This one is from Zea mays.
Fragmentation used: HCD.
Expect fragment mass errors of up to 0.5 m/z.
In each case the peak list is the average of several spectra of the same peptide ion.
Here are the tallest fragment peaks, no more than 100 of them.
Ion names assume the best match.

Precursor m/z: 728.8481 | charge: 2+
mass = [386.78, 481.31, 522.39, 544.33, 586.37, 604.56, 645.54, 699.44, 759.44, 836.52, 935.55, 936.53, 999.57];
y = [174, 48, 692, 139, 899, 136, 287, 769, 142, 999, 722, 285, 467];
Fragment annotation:
y4: 586.37
y5: 699.44
y6: 836.52
y7: 999.57
First choice: LTNEYHIYM[+15.9949]TR, highly likely
Chemical formula: C64H97N17O20S | Matched intensity: 54%